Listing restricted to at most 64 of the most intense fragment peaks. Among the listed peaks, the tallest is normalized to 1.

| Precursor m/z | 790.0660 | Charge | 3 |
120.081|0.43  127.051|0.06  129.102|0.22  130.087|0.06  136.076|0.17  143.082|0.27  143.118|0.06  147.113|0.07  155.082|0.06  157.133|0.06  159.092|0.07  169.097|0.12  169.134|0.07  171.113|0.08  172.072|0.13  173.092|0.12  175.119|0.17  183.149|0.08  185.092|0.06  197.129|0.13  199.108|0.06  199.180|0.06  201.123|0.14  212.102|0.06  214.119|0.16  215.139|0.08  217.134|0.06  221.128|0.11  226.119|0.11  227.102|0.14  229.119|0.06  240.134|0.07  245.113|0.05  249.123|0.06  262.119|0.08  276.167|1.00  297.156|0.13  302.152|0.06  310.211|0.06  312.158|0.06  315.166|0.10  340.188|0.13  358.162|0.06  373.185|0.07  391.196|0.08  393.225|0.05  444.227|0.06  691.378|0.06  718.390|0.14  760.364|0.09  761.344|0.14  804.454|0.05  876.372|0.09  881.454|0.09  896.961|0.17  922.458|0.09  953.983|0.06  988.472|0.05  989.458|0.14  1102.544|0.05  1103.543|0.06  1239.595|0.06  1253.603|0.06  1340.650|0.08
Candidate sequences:
  AAATFNPELITHILDGSPEN(+0.98)TR | 99%
Theoretical neutral mass: 2367.1707 Da | Matched intensity: 66% | Backbone bonds with an ion: 14 of 21 | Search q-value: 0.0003 | Residues the ladder does not order: P7-I10, G16-E19
Ions assigned: 120.081 = F immonium, 143.082 = b2, 155.082 = AT-H2O internal, 173.092 = AT internal, 175.119 = y1, 185.092 = SP internal, 197.129 = IT-H2O internal, 199.108 = PE-CO internal, 201.123 = LD-CO internal, 212.102 = NP internal, 214.119 = b3, 215.139 = IT internal, 221.128 = TF-CO internal, 227.102 = PE internal, 229.119 = LD internal, 249.123 = TF internal, 262.119 = FN internal, 276.167 = y2, 297.156 = b4-H2O, 315.166 = b4, 340.188 = PEL internal, 373.185 = y3-H2O, 391.196 = y3, 444.227 = b5-H2O, 691.378 = PELITH internal, 761.344 = y7, 876.372 = y8, 896.961 = y16++, 953.983 = y17++, 989.458 = y9, 1102.544 = y10, 1103.543 = y10 isotope, 1239.595 = y11, 1340.650 = y12

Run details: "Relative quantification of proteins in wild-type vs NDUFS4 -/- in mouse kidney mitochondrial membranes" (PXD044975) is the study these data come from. The sample is from Mus musculus. Experimental condition: material: kidney mitochondrial membranes; genotype: wild type; health: healthy; time: age 4-5 weeks. Proteolysis was carried out with trypsin. Instrument: Q Exactive HF, HCD.